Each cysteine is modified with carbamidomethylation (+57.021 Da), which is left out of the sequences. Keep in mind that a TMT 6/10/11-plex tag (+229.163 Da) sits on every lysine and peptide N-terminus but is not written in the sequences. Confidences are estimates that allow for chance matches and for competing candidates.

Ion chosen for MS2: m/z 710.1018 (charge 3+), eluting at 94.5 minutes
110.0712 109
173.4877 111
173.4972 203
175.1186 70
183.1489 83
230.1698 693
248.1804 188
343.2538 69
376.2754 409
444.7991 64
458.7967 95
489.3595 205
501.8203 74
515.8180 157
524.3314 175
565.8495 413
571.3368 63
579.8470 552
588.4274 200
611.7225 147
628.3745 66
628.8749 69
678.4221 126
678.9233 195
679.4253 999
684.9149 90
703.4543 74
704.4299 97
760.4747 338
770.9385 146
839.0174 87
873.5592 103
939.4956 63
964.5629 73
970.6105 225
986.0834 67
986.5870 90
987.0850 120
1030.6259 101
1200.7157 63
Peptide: LKSENQPIGDVLK
Certainty: 99%
PTMs: only the fixed ones
Chemical formula: C87[13C]12H169N20[15N]3O27
Backbone bonds with an ion: 10 of 12
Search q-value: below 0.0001
Fragment assignments: {"tag ion": 230.1698, "b1": 343.2538, "y1": 376.2754, "b4++": 458.7967, "y2": 489.3595, "b5++": 515.8180, "b6-NH3++": 571.3368, "b6++": 579.8470, "y3": 588.4274, "b7++": 628.3745, "b7++ iso1": 628.8749, "b8++": 684.9149, "y4": 703.4543, "precursor-NH3+++": 704.4299, "y5": 760.4747, "b10++": 770.9385, "y6": 873.5592, "y7": 970.6105, "b5": 1030.6259}

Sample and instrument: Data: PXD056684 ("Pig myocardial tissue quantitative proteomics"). Organism(s): Sus scrofa domesticus. Experimental condition: strain: Large White; material: myocardial tissue. Proteins were digested with trypsin. The spectra come from Orbitrap Fusion, and fragmentation was by HCD.